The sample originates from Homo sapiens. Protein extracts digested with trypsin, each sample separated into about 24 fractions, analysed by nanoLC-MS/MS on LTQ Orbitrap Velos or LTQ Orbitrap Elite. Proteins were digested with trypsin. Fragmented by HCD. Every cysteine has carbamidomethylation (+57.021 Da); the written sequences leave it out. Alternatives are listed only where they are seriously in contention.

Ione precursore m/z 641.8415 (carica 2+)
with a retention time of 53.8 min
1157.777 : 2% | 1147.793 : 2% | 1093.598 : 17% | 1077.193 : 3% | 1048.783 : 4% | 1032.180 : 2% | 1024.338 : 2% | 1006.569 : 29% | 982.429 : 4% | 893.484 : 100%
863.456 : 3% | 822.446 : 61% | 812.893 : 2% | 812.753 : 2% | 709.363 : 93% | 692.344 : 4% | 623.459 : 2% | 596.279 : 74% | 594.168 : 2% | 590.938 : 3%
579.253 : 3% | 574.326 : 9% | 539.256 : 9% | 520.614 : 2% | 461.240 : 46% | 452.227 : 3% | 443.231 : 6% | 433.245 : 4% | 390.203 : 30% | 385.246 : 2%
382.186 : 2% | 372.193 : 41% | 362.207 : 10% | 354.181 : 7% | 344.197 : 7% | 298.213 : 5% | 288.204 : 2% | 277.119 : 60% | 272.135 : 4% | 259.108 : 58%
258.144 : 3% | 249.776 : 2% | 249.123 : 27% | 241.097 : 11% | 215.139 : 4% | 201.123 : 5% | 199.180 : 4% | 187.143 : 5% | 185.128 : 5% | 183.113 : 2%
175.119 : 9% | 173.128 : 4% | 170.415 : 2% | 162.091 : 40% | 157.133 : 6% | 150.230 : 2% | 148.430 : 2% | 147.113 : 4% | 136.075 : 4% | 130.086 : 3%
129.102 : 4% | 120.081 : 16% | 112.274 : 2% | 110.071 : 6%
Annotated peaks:
175.119	y1
452.227	y3
539.256	y4
596.279	y5
709.363	y6
822.446	y7
893.484	y8
1006.569	y9
1093.598	y10
277.119	b2
390.203	b3
461.240	b4
574.326	b5
272.135	y2-NH3
579.253	y5-NH3
259.108	b2-H2O
372.193	b3-H2O
443.231	b4-H2O
162.091	a1
249.123	a2
362.207	a3
433.245	a4
157.133	internal IA-CO
173.128	internal SI-CO
183.113	internal SI-H2O
185.128	internal IA
201.123	internal SI
258.144	internal LGS
298.213	internal IAI
385.246	internal SIAI
120.081	Imm-F
136.075	Imm-Y
Shortlist:
1. [Acetyl]-FSIAILGSYNR (high, 99%)
Theoretical neutral mass: 1281.6717 Da
Error: -2.6 ppm
Intensity explained: 88%
Backbone bonds with an ion: 9 of 10
From protein: Integrin alpha-1 (ITGA1, P56199)
Residues: 305-315
Protein's organism: Homo sapiens
Observed mass: 1281.668 Da
Order not fixed by the main ion series: Y9-N10